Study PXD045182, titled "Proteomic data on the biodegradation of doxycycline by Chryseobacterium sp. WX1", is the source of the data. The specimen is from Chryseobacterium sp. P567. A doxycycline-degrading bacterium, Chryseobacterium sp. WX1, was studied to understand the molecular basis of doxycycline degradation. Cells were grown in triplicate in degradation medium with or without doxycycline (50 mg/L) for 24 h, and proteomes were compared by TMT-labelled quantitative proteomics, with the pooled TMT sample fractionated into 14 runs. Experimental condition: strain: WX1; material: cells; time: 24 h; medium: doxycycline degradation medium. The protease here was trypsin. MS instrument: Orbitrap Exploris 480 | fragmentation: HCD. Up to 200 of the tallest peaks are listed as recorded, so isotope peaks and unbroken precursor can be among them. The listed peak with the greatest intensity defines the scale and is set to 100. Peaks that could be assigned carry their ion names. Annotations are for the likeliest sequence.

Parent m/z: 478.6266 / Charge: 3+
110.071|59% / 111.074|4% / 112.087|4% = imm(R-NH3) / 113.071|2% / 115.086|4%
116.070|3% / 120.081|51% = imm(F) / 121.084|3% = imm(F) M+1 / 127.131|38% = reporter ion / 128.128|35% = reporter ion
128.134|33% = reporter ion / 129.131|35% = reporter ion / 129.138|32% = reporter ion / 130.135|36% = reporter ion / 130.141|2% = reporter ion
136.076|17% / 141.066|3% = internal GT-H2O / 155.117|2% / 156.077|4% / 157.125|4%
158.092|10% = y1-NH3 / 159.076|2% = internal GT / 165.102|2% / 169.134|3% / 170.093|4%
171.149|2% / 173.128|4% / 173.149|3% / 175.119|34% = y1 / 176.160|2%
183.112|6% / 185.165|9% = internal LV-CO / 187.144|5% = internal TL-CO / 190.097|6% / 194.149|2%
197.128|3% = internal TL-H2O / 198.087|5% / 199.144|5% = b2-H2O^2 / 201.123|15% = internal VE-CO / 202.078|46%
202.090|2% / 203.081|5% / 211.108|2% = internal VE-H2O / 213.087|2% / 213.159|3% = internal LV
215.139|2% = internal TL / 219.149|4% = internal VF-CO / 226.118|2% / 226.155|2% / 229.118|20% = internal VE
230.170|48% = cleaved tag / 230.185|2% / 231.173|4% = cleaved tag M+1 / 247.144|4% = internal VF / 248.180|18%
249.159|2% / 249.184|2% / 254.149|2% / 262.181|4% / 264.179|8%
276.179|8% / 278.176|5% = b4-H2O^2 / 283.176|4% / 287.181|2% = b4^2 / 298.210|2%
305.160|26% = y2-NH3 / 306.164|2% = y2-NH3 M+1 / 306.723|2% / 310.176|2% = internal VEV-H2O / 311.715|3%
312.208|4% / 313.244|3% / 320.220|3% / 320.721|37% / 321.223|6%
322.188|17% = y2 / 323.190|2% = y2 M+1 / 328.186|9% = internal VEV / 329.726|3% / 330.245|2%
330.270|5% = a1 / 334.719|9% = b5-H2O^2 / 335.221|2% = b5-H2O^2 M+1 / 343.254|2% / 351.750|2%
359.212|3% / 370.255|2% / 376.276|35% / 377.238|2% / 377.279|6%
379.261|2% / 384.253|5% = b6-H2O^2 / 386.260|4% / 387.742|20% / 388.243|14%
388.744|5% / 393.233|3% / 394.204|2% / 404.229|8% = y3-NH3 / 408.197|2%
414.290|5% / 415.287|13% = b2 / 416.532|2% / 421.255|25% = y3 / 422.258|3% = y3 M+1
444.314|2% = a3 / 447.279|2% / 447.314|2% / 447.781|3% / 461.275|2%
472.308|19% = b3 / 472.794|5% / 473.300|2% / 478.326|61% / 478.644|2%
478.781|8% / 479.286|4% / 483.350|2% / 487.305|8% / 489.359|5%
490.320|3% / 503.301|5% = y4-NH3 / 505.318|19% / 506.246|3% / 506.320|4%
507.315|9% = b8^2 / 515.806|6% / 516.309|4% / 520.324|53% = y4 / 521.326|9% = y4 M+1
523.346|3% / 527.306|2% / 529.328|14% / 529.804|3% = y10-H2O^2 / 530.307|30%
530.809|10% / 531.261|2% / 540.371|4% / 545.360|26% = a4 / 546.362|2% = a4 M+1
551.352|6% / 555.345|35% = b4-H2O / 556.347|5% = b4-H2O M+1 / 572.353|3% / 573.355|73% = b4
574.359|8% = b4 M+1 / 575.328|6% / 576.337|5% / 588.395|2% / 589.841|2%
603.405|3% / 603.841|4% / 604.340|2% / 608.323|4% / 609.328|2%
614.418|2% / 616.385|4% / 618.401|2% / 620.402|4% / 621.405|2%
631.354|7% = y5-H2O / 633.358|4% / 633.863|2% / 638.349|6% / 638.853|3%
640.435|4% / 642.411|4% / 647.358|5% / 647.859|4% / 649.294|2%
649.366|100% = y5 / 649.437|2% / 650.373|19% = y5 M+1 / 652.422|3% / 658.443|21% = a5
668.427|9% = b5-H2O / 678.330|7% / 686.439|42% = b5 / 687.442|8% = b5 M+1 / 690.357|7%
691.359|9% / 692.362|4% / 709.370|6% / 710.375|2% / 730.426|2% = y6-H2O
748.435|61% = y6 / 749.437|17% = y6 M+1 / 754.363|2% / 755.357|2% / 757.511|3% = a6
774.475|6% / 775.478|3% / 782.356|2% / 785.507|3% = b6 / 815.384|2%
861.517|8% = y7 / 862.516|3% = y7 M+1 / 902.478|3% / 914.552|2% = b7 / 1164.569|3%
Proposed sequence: K[+229.1629]GGTLVEVVFR [0.98]
PTMs: a TMT 6/10/11-plex tag on K1; Elemental formula: C63[13C]4H113N16[15N]O17; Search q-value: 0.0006; Order not shown by the fragments: K1-G2